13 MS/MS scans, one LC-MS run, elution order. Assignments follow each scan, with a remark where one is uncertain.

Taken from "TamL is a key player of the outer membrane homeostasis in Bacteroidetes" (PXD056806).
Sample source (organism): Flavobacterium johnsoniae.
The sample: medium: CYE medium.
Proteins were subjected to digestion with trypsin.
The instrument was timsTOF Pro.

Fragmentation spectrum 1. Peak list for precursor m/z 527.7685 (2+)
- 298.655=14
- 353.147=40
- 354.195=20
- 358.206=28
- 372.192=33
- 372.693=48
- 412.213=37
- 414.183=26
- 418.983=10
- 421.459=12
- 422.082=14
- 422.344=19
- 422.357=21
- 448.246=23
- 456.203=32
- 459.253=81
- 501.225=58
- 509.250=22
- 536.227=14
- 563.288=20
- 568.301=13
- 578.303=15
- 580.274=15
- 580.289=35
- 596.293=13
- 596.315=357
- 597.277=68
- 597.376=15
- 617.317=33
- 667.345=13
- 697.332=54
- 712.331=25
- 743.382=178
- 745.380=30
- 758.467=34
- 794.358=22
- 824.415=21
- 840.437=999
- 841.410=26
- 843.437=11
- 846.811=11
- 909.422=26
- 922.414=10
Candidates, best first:
1. DVPFHTNPK | very high
Molecular formula: C48H71N13O14; Monoisotopic mass: 1053.5243 Da; Precursor error: -1.8 ppm
Ions assigned: 358.206 is y3 | 372.192 is y6++ | 412.213 is y7-NH3++ | 459.253 is y4 | 578.303 is y5-H2O | 596.293 is b5 | 596.315 is y5 | 597.277 is int PFHTN | 697.332 is b6 | 743.382 is y6 | 794.358 is b7-NH3 | 840.437 is y7

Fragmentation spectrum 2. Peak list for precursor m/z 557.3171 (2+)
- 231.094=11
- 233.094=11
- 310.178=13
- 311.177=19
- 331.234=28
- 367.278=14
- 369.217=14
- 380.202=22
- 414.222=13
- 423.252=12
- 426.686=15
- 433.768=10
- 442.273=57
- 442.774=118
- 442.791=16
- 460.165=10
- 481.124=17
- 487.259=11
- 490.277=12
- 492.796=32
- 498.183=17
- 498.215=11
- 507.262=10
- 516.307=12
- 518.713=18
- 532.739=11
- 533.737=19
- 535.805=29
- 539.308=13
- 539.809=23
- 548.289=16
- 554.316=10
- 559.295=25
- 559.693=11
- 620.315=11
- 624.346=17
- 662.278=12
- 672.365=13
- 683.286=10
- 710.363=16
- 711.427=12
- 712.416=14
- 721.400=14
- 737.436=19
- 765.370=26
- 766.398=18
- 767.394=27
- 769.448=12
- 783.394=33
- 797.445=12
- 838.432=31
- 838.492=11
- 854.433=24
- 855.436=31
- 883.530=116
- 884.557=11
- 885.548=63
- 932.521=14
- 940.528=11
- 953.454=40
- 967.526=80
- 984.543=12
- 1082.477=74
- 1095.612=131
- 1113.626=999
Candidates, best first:
1. ETPARLDAIK | very high
Molecular formula: C48H84N14O16; Monoisotopic mass: 1112.6190 Da; Precursor error: +0.6 ppm
Ions assigned: 231.094 is b2 | 331.234 is y3 | 442.273 is y8++ | 492.796 is y9++ | 769.448 is y7-NH3 | 783.394 is b7 | 854.433 is b8 | 883.530 is y8 | 967.526 is b9 | 1113.626 is precursor

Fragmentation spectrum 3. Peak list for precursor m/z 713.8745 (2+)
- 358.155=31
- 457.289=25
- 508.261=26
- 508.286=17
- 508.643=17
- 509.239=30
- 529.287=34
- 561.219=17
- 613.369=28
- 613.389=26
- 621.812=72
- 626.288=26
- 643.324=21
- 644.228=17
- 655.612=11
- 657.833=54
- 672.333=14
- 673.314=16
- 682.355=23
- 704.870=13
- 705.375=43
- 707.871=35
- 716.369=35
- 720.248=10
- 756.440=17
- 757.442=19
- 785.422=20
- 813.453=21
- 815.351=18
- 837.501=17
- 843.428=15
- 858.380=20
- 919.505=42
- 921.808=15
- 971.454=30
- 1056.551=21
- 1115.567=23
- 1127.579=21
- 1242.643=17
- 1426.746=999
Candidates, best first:
1. LAEGHYGSGVAIPR | high
Molecular formula: C63H99N19O19; Monoisotopic mass: 1425.7365 Da; Precursor error: -1.4 ppm
Ions assigned: 508.261 is b5 | 621.812 is y12++ | 704.870 is precursor-H2O++ | 705.375 is precursor-NH3++ | 756.440 is y8 | 919.505 is y9 | 971.454 is b10 | 1056.551 is y10 | 1242.643 is y12 | 1426.746 is precursor

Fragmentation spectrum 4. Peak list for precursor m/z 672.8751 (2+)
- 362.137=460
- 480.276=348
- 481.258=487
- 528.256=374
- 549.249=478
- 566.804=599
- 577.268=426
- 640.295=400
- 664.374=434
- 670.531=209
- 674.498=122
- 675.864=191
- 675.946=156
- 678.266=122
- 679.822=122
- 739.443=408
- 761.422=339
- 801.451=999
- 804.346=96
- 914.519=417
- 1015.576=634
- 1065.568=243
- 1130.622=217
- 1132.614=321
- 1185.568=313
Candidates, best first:
1. TIDTIYSIYKK | high
Molecular formula: C63H101N13O19; Monoisotopic mass: 1343.7337 Da; Precursor error: +1.5 ppm
Ions assigned: 801.451 is y6 | 914.519 is y7 | 1015.576 is y8 | 1130.622 is y9

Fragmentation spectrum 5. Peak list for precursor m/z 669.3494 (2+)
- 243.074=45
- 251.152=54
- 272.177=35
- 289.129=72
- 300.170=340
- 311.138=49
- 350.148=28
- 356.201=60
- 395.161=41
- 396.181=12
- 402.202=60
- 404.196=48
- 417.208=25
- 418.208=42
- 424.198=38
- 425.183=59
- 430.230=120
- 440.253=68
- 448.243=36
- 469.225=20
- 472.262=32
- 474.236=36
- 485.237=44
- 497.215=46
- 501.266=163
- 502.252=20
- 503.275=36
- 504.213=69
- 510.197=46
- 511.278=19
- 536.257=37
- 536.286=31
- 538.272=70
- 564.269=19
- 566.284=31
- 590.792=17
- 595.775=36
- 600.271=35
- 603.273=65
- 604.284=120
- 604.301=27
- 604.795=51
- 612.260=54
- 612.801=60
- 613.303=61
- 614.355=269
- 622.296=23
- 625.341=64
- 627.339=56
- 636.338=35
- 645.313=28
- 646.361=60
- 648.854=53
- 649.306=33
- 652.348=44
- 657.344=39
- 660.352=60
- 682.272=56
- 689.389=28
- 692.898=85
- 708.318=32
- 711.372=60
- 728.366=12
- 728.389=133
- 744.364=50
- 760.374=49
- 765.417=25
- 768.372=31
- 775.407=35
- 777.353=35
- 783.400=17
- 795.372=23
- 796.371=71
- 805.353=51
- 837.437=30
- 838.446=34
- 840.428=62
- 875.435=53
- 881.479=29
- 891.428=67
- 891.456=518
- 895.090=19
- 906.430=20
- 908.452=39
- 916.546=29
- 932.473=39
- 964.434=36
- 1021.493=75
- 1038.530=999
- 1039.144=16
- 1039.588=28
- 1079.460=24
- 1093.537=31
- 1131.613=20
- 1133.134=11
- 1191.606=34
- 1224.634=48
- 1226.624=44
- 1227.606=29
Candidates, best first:
1. LWFYNIAGEPK | very high
Molecular formula: C66H92N14O16; Monoisotopic mass: 1336.6816 Da; Precursor error: +2.0 ppm
Ions assigned: 272.177 is a2 | 300.170 is b2 | 311.138 is int FY | 425.183 is int FYN | 430.230 is y4 | 497.215 is int WFY | 501.266 is y5 | 604.301 is y10-NH3++ | 612.801 is y10++ | 613.303 is y10++ isotope | 614.355 is y6 | 660.352 is precursor-H2O++ | 711.372 is y7-NH3 | 728.389 is y7 | 837.437 is b6 | 891.428 is b7-NH3 | 891.456 is y8 | 908.452 is b7 | 1021.493 is y9-NH3 | 1038.530 is y9 | 1191.606 is b10

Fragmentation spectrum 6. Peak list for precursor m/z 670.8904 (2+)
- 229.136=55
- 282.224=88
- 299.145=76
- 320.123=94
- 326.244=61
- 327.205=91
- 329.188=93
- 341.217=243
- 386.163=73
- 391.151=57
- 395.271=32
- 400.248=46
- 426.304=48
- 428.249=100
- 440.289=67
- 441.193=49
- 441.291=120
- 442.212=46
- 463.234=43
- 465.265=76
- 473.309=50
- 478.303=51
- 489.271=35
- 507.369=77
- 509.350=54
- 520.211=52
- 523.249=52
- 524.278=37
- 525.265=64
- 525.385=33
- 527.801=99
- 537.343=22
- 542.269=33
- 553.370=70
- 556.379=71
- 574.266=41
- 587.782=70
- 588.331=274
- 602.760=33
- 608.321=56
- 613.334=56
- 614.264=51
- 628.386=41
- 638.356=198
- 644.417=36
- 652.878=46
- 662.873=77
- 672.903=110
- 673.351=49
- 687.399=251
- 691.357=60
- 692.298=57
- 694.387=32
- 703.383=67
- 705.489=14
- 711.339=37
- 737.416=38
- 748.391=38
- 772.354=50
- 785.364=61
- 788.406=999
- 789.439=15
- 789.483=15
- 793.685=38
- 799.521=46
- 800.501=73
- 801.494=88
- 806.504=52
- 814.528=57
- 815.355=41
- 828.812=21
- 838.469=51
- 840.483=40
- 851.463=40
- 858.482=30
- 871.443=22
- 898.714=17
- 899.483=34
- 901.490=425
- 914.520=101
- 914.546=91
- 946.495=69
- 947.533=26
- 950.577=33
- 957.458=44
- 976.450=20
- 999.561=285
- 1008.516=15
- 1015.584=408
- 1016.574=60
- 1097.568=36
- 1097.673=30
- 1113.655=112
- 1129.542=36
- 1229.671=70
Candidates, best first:
1. INIVIPMAGLGSR | very high
Molecular formula: C59H105N17O16S; Monoisotopic mass: 1339.7646 Da; Precursor error: +1.2 ppm
Ions assigned: 326.244 is int IVI | 341.217 is b3 | 440.289 is b4 | 489.271 is y5 | 553.370 is b5 | 673.351 is y7-H2O | 691.357 is y7 | 788.406 is y8 | 901.490 is y9 | 1113.655 is y11
Probably mixed in: LNVTNLVDLVNK (2+), giving 428.249 is b4 | 473.309 is y4 | 588.331 is y5 | 687.399 is y6

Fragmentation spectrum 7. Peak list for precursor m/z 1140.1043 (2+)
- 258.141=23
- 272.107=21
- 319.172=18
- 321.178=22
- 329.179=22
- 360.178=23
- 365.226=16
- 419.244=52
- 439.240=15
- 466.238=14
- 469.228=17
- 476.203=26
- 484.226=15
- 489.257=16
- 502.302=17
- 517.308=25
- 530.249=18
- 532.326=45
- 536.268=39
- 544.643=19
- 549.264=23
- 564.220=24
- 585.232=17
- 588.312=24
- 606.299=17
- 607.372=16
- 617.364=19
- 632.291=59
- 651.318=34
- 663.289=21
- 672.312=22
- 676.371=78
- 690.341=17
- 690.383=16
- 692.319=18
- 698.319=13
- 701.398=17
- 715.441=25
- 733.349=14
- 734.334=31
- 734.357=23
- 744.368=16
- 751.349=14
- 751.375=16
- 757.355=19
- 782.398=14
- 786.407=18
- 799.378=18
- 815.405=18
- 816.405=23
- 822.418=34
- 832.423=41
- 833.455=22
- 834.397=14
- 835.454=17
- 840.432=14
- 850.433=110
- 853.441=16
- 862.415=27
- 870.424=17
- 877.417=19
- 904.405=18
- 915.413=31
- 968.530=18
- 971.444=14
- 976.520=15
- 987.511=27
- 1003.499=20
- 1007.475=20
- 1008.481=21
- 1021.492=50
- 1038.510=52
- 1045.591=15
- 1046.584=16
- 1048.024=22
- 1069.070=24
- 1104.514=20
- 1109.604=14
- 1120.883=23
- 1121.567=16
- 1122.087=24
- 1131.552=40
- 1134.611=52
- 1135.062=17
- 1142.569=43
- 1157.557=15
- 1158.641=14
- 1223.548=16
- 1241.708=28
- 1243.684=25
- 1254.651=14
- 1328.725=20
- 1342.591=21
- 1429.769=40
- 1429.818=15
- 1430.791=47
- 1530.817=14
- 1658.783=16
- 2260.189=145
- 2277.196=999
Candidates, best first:
1. TNLGYTTVTSPVNGVVGSIPFR | high
Molecular formula: C102H163N27O32; Monoisotopic mass: 2278.1957 Da; Precursor error: -0.7 ppm
Ions assigned: 329.179 is b3 | 419.244 is y3 | 532.326 is y4 | 549.264 is b5 | 676.371 is y6 | 733.349 is b7-H2O | 734.334 is b7-NH3 | 751.375 is b7 | 832.423 is b8-H2O | 850.433 is b8 | 1021.492 is b10-NH3 | 1038.510 is b10 | 1045.591 is y10 | 1241.708 is y12 | 1328.725 is y13 | 1429.769 is y14

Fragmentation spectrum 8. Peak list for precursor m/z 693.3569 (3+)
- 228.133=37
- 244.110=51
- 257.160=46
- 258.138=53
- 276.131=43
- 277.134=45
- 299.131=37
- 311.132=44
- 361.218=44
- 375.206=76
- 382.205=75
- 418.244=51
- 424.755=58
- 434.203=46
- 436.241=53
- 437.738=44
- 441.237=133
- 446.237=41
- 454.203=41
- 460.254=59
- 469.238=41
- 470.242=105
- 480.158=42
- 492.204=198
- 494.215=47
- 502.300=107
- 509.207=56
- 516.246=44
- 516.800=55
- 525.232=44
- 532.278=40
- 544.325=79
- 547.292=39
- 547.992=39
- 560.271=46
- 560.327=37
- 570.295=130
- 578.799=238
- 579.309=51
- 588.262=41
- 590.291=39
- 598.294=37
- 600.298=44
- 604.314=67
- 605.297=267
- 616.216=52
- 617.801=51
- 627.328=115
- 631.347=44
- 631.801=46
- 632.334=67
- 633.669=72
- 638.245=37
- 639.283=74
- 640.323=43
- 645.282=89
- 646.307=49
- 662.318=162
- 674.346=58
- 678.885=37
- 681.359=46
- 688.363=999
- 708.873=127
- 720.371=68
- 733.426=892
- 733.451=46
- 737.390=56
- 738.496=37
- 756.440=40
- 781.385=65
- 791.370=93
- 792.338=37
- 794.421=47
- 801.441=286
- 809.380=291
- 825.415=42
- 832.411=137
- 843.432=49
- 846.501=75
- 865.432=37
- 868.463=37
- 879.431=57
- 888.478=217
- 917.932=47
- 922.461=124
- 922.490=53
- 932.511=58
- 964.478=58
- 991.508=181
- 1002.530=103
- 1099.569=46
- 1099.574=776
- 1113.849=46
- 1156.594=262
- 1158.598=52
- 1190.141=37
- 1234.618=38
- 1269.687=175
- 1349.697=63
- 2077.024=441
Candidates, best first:
1. TDFQIGFIGPNSLGENLQK | very high
Molecular formula: C93H144N24O30; Monoisotopic mass: 2077.0480 Da; Precursor error: +0.4 ppm
Ions assigned: 228.133 is int NL | 257.160 is y2-H2O | 382.205 is int IGPN | 446.237 is int FQIG | 469.238 is int PNSLG | 492.204 is b4 | 502.300 is y4 | 570.295 is y11-NH3++ | 578.799 is y11++ | 588.262 is b5-NH3 | 605.297 is b5 | 631.347 is y5 | 645.282 is b6-NH3 | 662.318 is b6 | 688.363 is y6 | 708.873 is y13++ | 737.390 is y14++ | 781.385 is a7 | 791.370 is b7-H2O | 801.441 is y7 | 809.380 is b7 | 888.478 is y8 | 922.461 is b8 | 922.490 is y17-H2O++ | 1002.530 is y9 | 1099.574 is y10 | 1156.594 is y11 | 1269.687 is y12

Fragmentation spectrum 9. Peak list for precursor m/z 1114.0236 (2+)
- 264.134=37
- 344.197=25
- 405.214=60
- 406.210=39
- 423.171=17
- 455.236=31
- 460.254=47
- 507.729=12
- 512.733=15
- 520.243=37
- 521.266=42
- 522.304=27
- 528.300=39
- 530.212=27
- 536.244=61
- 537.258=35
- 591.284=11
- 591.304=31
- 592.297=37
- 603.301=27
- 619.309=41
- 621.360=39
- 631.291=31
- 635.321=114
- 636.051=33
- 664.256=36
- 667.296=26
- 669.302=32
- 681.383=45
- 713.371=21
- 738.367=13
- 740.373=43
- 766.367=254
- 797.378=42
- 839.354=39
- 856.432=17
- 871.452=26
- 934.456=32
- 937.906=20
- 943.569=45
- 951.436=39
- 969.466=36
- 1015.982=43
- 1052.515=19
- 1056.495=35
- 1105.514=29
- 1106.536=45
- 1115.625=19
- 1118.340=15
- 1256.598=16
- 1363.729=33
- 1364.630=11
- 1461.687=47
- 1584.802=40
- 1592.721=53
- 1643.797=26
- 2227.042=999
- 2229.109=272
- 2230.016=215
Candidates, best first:
1. YQLMVMPANEVIC(cam)SGMIDR | high
Molecular formula: C94H155N25O29S4; Monoisotopic mass: 2226.0305 Da; Precursor error: +0.9 ppm
Ions assigned: 264.134 is a2 | 405.214 is b3 | 536.244 is b4 | 591.284 is y5 | 635.321 is b5 | 738.367 is a6 | 766.367 is b6 | 934.456 is b8 | 951.436 is y8 | 1105.514 is precursor-NH3++ | 1364.630 is y12 | 1461.687 is y13 | 1592.721 is y14 | 2227.042 is precursor

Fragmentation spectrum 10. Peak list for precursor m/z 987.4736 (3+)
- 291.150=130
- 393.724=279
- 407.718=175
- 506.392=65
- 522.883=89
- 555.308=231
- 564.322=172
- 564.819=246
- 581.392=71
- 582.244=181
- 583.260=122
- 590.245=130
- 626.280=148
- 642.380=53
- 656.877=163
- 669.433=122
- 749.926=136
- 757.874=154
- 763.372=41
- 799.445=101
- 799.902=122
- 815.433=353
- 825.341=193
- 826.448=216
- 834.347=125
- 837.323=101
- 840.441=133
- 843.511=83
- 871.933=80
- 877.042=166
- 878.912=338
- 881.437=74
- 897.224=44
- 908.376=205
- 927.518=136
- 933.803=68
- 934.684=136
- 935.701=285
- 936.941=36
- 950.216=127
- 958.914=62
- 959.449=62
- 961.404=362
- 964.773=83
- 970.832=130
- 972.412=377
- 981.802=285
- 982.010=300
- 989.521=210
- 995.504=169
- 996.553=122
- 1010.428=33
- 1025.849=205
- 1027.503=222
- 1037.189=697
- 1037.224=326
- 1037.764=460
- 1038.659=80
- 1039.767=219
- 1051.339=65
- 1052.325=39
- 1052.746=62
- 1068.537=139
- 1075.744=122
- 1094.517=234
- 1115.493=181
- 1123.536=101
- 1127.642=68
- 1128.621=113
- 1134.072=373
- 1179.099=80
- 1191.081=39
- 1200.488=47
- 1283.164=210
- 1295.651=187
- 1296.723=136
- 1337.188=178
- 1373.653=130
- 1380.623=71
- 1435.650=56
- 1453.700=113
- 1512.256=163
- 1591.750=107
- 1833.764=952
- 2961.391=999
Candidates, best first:
1. LTEKGDAVLLSPAC(cam)ASFDLFENYEDR | high
Molecular formula: C130H198N32O45S; Monoisotopic mass: 2959.3910 Da; Precursor error: +2.7 ppm
Ions assigned: 407.718 is b8++ | 555.308 is b11-H2O++ | 564.322 is b11++ | 582.244 is y4 | 825.341 is y6 | 871.933 is b17-H2O++ | 908.376 is y15-H2O++ | 927.518 is b9 | 972.412 is y7 | 981.802 is precursor-NH3+++ | 1068.537 is b20++ | 1123.536 is y19++ | 1127.642 is b11 | 1373.653 is y24++ | 1833.764 is y15

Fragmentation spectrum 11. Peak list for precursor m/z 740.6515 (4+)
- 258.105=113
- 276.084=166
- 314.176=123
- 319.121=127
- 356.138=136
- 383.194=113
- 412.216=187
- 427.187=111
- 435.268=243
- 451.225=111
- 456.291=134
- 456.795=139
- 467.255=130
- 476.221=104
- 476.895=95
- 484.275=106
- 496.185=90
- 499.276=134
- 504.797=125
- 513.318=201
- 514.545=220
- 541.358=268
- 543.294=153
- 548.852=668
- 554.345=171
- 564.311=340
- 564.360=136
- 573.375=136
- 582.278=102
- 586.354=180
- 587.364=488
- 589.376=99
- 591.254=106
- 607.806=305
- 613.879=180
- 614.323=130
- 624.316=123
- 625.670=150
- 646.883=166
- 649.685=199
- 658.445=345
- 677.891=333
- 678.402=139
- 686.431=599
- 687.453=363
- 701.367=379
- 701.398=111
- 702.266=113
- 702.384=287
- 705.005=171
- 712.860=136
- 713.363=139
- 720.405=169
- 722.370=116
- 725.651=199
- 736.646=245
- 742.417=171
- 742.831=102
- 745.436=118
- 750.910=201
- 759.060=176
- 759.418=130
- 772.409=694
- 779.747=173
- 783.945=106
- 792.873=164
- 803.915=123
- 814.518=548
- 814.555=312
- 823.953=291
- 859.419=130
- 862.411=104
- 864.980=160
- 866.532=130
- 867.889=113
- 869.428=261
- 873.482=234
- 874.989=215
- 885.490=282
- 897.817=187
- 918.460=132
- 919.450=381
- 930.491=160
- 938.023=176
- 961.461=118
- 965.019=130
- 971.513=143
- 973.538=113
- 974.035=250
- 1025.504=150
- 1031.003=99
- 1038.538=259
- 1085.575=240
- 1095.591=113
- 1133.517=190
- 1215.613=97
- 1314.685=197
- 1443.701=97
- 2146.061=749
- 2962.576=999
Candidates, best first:
1. RLLGFVKPNVTEYEVEAELAHEFIR | very high
Molecular formula: C136H211N35O39; Monoisotopic mass: 2958.5603 Da; Precursor error: +5.6 ppm
Ions assigned: 412.216 is int PNVT | 435.268 is y3 | 456.291 is b8++ | 456.795 is b8++ isotope | 504.797 is b9-NH3++ | 513.318 is b9++ | 543.294 is y9++ | 554.345 is b10-NH3++ | 564.311 is y4 | 587.364 is b5 | 607.806 is y10++ | 625.670 is b16+++ | 677.891 is b12++ | 686.431 is b6 | 701.367 is y5 | 712.860 is y12-H2O++ | 713.363 is y12-NH3++ | 750.910 is b13-NH3++ | 759.418 is b13++ | 772.409 is y6 | 814.518 is b7 | 823.953 is b14++ | 859.419 is y14-NH3++ | 864.980 is b15-NH3++ | 873.482 is b15++ | 885.490 is y7 | 918.460 is y15++ | 938.023 is b16++ | 965.019 is b17-NH3++ | 973.538 is b17++ | 974.035 is b17++ isotope | 1085.575 is y9 | 2146.061 is y18

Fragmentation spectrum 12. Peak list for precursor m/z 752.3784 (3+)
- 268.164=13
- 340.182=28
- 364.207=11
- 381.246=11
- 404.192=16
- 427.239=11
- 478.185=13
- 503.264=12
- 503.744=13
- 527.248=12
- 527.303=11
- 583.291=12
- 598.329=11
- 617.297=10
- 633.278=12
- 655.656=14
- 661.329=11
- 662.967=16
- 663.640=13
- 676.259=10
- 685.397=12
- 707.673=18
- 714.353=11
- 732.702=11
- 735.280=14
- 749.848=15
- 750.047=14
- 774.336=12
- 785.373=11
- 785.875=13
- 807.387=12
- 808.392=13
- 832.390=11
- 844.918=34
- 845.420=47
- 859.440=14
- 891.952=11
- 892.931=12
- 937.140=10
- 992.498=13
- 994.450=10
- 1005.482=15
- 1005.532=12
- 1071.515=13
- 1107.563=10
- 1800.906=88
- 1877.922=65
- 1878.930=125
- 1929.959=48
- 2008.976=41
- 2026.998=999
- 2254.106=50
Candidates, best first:
1. DIPELFNYETILHNSFFR | low
Ions assigned: 404.192 is y6++ | 807.387 is y6 | 891.952 is y14-H2O++ | 1005.482 is y16-NH3++ | 1800.906 is y14 | 1929.959 is y15 | 2008.976 is y16-H2O | 2026.998 is y16

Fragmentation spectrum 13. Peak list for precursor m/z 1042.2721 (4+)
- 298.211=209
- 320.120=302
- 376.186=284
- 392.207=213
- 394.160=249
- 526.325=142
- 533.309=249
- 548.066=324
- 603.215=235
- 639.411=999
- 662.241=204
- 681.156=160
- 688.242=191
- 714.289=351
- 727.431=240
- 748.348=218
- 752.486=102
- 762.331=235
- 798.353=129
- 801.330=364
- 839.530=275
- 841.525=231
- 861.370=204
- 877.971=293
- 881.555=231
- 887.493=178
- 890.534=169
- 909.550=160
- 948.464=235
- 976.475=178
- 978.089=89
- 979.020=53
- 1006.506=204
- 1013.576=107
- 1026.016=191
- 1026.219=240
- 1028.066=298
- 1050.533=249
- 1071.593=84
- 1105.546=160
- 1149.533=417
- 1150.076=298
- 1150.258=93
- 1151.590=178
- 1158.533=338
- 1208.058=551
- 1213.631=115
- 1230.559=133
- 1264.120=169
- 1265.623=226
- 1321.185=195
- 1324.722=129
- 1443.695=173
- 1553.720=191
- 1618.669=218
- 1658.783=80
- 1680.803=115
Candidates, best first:
1. IAIIDILSSYC(cam)YNILVDTFGDVPYTEALDIDGHPQPK | high
Molecular formula: C190H289N43O60S; Monoisotopic mass: 4165.0606 Da; Precursor error: -0.3 ppm
Ions assigned: 298.211 is b3 | 394.160 is int YTE | 526.325 is b5 | 639.411 is b6 | 752.486 is b7 | 839.530 is b8 | 976.475 is y18++ | 1006.506 is y9 | 1071.593 is b10-H2O | 1149.533 is y21-NH3++ | 1264.120 is y23++ | 1680.803 is y15